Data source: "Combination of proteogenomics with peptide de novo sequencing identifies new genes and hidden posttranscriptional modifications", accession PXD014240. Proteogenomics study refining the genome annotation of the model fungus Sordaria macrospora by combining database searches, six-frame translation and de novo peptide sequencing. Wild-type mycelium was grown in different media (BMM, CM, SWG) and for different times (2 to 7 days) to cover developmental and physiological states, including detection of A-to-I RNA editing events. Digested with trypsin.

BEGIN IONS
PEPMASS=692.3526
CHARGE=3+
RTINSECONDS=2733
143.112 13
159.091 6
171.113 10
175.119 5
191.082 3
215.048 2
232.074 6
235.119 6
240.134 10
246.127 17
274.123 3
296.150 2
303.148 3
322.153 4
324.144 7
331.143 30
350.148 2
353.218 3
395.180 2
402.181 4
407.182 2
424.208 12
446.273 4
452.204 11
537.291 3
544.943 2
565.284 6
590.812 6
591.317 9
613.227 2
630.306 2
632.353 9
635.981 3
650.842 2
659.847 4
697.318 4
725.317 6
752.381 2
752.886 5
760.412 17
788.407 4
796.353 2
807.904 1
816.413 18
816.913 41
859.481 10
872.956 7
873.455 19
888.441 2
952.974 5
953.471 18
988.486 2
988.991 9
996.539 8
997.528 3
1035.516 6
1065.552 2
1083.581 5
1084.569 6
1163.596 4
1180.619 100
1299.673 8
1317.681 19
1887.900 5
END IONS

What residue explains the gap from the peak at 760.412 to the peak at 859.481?
They sit 99.069 apart, and that matches valine (V) (residue mass 99.068).

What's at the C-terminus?
Arginine, symbol R.

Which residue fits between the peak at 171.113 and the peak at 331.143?
The gap is 160.030, which matches cysteine (C) with carbamidomethylation, residue mass 160.031.

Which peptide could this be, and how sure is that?
  VAC[Carbamidomethyl]IGAWHPSHVQWTVAR, 99%

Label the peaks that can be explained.
- y1, 175.119
- y4, 446.273
- y5, 632.353
- y6, 760.412
- y7, 859.481
- y8, 996.539
- y9, 1083.581
- y10, 1180.619
- y10²⁺, 590.812
- y11, 1317.681
- y12²⁺, 752.381
- y14²⁺, 816.413
- y15²⁺, 872.956
- y16²⁺, 952.974
- y17²⁺, 988.486
- b2, 171.113
- b3, 331.143
- y9-H2O, 1065.552
- y10-NH3, 1163.596
- y11-H2O, 1299.673
- y14-NH3²⁺, 807.904
- y16-NH3, 1887.900
- a3, 303.148
- int(AC[Carbamidomethyl]), 232.074
- int(HP), 235.119
- int(C[Carbamidomethyl]I-CO), 246.127
- int(C[Carbamidomethyl]I), 274.123
- int(WH-CO), 296.150
- int(HPS), 322.153
- int(WH), 324.144
- int(AWH), 395.180
- int(AC[Carbamidomethyl]IG), 402.181
- int(GAWH), 452.204
- imm(W), 159.091

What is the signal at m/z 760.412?
It is y6 at m/z 760.412: the last 6 residues (QWTVAR), charge 1+.

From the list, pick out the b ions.
b2 and b3.

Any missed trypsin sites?
There are none.

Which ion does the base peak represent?
What appears at m/z 1180.619 is y10, namely the last 10 residues (PSHVQWTVAR), charge 1+.